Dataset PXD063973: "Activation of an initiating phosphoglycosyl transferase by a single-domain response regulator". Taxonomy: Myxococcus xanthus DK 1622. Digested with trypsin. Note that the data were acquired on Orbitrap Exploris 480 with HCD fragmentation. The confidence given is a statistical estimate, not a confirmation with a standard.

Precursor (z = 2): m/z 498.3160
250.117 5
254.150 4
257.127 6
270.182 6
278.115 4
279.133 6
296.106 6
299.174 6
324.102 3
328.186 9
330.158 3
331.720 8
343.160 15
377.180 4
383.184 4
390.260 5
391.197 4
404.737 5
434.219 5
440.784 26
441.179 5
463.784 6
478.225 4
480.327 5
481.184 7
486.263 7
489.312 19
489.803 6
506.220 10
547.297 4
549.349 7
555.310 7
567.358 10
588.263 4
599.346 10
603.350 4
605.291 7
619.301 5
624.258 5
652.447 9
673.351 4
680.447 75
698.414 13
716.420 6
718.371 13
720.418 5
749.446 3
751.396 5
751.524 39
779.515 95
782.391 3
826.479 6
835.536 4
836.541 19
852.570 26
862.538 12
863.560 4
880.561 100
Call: RPLISLVTP (confidence 0.95)
Modified residues: none | Molecular formula: C46H82N12O12 | Mass error: -0.1 ppm | Explained intensity: 57% | Backbone bonds with an ion: 5 of 8 | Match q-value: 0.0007 | Observed mass: 994.617 Da | Peptide ends: one end was not made by the enzyme
Fragment ions:
| m/z | ion |
|---|---|
| 331.720 | b6-H2O(2+) |
| 390.260 | b7(2+) |
| 440.784 | b8(2+) |
| 480.327 | b4 |
| 489.312 | p-H2O(2+) |
| 489.803 | p-NH3(2+) |
| 549.349 | b5-H2O |
| 567.358 | b5 |
| 652.447 | a6 |
| 680.447 | b6 |
| 779.515 | b7 |
| 852.570 | a8 |
| 862.538 | b8-H2O |
| 880.561 | b8 |